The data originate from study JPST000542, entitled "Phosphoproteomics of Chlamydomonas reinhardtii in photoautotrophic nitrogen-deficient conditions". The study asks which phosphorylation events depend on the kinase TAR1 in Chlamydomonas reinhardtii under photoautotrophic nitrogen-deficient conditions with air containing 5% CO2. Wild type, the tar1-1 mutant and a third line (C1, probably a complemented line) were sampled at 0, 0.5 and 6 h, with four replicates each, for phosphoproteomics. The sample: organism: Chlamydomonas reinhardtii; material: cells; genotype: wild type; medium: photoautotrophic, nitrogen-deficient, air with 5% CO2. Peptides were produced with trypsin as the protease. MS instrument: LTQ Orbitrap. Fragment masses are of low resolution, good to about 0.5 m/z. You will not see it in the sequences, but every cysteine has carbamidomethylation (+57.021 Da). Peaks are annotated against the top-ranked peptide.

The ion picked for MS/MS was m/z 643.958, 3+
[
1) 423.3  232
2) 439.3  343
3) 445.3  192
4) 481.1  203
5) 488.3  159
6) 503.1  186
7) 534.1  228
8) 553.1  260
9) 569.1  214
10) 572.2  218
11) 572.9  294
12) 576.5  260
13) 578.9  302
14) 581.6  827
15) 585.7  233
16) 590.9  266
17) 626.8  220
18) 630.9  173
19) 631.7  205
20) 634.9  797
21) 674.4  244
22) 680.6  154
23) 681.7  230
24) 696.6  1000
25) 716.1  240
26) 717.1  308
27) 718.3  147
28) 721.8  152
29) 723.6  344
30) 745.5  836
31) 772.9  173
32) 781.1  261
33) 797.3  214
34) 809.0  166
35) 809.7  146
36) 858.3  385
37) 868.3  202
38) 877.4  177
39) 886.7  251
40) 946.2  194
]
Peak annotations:
y5: 581.6
y7 +AA: 723.6
y14++: 717.1
y15++ +G: 745.5
y16++ +A: 781.1
y17++ +G: 809.7
y18++ +P: 858.3
y15-H3PO4++: 696.6
b6-H2O: 423.3
b11 or y19++: 886.7
Likeliest peptide: SAGPGAGPGPHS(ph)PGAASVYGR
P(correct): 95%
Lower-ranked matches: n/a
Modified residues: phosphorylation on S12
Molecular formula: C79H121N26O29P
Calculated mass: 1928.8530 Da
Explained intensity: 39%
Cleavages seen: 7 of 20
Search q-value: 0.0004
Observed mass: 1928.852 Da